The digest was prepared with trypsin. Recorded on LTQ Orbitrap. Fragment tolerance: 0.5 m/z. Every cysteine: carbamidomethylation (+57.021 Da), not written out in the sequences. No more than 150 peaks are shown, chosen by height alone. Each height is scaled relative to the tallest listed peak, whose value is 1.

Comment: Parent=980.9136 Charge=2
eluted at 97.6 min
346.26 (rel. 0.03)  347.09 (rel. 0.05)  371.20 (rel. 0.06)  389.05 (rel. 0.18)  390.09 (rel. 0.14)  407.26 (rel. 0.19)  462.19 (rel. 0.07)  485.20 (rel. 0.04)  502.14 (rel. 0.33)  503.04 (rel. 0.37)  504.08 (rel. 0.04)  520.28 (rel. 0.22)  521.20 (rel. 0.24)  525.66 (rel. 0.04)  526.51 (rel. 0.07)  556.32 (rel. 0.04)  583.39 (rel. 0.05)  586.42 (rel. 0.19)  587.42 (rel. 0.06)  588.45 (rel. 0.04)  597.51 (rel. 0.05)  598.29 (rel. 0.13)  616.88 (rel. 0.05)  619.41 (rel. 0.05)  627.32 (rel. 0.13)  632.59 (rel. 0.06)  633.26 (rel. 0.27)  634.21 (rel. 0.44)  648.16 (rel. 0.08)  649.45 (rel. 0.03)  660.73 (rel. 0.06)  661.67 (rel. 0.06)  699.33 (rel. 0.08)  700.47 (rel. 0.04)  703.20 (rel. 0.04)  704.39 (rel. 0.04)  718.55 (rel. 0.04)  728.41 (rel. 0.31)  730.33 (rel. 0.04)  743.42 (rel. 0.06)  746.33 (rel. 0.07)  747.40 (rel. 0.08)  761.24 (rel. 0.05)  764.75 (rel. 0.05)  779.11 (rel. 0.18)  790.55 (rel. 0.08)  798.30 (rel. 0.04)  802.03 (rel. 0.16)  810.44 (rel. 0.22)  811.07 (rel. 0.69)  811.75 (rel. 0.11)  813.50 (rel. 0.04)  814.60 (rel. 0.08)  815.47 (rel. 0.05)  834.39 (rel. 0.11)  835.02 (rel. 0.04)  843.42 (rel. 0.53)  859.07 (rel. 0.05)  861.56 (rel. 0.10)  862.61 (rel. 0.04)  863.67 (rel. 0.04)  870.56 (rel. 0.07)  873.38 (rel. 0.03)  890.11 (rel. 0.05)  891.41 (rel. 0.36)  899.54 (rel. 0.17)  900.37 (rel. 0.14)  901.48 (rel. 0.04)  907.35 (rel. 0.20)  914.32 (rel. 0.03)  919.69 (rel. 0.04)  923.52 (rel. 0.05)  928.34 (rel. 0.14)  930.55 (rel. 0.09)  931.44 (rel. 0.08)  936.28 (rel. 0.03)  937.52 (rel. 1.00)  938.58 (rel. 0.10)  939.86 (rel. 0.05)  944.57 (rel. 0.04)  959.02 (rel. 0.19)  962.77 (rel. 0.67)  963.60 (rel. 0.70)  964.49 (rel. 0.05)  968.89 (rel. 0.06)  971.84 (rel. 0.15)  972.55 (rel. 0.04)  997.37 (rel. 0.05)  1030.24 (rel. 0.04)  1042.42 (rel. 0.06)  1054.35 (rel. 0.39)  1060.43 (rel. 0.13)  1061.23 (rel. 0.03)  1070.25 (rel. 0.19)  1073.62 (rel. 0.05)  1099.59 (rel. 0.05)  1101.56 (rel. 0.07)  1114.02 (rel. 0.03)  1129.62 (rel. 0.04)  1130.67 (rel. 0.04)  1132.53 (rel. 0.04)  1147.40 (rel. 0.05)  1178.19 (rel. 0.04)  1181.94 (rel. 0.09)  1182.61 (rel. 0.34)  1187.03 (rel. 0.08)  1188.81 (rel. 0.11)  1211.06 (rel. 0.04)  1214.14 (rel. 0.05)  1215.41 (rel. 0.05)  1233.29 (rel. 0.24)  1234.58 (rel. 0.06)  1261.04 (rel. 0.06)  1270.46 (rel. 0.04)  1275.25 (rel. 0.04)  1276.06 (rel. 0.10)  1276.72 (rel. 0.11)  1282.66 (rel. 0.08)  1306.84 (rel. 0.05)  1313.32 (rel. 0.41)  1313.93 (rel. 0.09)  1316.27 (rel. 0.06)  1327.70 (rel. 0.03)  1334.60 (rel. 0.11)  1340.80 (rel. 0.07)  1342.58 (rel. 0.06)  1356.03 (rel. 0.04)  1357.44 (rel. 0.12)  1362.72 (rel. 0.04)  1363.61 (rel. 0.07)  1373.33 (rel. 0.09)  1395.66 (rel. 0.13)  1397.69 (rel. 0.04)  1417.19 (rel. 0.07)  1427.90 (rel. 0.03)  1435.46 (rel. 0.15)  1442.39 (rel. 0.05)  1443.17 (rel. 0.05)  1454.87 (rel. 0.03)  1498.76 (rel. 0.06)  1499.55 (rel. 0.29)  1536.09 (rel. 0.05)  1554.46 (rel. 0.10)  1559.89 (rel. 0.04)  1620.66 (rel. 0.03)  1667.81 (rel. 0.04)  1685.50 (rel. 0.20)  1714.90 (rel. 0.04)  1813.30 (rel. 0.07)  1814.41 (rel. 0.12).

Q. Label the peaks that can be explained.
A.
ion	m/z
y5	627.32
y6 +T	728.41
y7 +Y	891.41
y8 +Y	1054.35
y9 +Q	1182.61
y10 +M	1313.32
y12 +GE	1499.55
y13 +W	1685.50
y13(2+)	843.42
b3 +DCW	462.19
b5 +GE	648.16
b6 +M	779.11
b7 +Q	907.35
b8 +Y	1070.25
b9 +Y	1233.29
b10 +T	1334.60
b11 +T	1435.46
y7-18	873.38
y13-18(2+)	834.39
b6-18	761.24
b7-17	890.11
b9-18	1215.41
b10-18	1316.27
parent-18(2+)	971.84

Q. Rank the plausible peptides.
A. DCWGEMQYYTTLMEK[Label:13C(6)] (prob. 0.99)

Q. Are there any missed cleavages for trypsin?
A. Count: 0.